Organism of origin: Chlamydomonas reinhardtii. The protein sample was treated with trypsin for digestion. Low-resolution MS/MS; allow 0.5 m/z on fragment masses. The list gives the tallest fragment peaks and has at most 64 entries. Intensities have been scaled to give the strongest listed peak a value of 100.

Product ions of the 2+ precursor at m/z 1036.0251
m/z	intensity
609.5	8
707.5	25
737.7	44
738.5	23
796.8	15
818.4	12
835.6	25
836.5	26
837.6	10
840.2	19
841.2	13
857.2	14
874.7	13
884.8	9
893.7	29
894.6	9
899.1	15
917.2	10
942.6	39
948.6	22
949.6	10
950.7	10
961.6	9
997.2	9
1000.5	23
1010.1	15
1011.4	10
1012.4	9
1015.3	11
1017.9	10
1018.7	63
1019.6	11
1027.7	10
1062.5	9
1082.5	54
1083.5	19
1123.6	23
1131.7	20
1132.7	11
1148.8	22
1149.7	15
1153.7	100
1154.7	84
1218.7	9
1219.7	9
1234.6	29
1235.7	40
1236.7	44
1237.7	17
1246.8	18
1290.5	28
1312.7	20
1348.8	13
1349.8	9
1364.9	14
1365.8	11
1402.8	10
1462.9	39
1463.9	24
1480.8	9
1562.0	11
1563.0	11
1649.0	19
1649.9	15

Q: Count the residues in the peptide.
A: 19 residues.

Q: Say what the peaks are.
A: [(707.5, "y6"), (835.6, "y7 +Q"), (948.6, "y8 +L"), (1148.8, "y10 +SL"), (1235.7, "y11 +S"), (1348.8, "y12 +L"), (1462.9, "y13 +N"), (1562.0, "y14 +V"), (1649.0, "y15 +S"), (893.7, "y16^2 +H"), (609.5, "b6"), (836.5, "b8 +NL"), (1123.6, "b11 +SSL"), (1236.7, "b12 +L"), (1364.9, "b13 +Q"), (1131.7, "y10-NH3"), (818.4, "y7-NH3 or b8-H2O"), (1218.7, "y11-NH3 or b12-H2O"), (837.6, "b8+i"), (949.6, "y8+i"), (1132.7, "y10-NH3+i"), (1149.7, "y10+i"), (1237.7, "b12+i"), (1349.8, "y12+i"), (1365.8, "b13+i"), (1463.9, "y13+i"), (1563.0, "y14+i"), (1649.9, "y15+i")]

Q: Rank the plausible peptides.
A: GLDHSVNLSSLLQTNESTR
Confidence: 0.99

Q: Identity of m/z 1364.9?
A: Peak m/z 1364.9 -> b13: the first 13 residues (GLDHSVNLSSLLQ), charge 1+.